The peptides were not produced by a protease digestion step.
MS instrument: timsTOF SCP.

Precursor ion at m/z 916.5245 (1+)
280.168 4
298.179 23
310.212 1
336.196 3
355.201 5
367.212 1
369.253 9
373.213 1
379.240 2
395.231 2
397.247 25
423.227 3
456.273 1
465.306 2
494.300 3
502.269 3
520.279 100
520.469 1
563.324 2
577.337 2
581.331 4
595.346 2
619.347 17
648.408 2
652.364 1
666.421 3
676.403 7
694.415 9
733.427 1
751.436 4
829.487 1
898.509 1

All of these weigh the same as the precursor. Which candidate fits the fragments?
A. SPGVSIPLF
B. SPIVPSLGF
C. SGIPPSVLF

The answer is SPIVPSLGF, option B.

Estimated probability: 99%
Fragment ions: 520.279 y5+; 397.247 b4+; 298.179 b3+; 619.347 y6+; 369.253 a4+; 694.415 b7+; 676.403 b7-H2O+; 355.201 int. PSLG; 581.331 b6+; 751.436 b8+; 336.196 y3+; 494.300 b5+; 666.421 a7+; 502.269 y5-H2O+; 423.227 y4+; 379.240 b4-H2O+; 563.324 b6-H2O+; 898.509 precursor-H2O+; 310.212 int. PIV; 829.487 y8+; 733.427 b8-H2O+